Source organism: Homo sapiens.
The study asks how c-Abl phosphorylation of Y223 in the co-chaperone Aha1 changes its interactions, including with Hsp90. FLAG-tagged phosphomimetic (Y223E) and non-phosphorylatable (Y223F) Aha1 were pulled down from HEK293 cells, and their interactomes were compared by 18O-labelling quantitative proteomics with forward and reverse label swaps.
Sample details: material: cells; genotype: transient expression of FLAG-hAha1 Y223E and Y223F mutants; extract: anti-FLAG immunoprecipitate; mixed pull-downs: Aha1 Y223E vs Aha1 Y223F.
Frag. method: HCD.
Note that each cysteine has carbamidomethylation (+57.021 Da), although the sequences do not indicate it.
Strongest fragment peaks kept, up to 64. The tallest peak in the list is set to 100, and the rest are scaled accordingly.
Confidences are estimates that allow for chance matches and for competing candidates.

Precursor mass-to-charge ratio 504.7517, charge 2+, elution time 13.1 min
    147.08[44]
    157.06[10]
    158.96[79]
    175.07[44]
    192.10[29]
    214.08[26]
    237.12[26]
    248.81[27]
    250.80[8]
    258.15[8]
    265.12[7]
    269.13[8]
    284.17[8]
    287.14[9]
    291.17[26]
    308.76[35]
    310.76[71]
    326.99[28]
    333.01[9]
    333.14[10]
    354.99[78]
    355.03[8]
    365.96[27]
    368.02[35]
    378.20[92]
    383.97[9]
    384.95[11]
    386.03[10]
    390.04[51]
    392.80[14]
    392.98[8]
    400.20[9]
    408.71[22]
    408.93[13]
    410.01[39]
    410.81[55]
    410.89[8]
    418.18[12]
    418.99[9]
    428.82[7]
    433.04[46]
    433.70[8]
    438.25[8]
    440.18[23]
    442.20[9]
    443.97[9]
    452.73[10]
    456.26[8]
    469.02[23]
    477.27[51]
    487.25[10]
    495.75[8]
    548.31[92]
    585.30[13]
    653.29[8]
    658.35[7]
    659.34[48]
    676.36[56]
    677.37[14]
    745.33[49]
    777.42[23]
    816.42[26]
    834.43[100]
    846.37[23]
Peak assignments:
m/z 147.08: a2+
m/z 157.06: b2-H2O+
m/z 175.07: b2+
m/z 214.08: b3-H2O+
m/z 258.15: internal AVS
m/z 269.13: internal GTQ-H2O
m/z 287.14: internal GTQ
m/z 291.17: y3+
m/z 333.14: b4+
m/z 378.20: y4+
m/z 408.71: y9-H2O++
m/z 477.27: y5+
m/z 495.75: p-H2O++
m/z 548.31: y6+
m/z 658.35: y7-H2O+
m/z 659.34: y7-NH3+
m/z 676.36: y7+
m/z 777.42: y8+
m/z 816.42: y9-H2O+
m/z 834.43: y9+
Hits:
* SSGTQAVSGSK	firm
Bond coverage: 7 of 10
From protein: Methylosome protein WDR77 (WDR77, Q9BQA1)
Organism: Homo sapiens
Observed mass: 1007.489 Da
Residues whose order the peaks leave open: G9-K11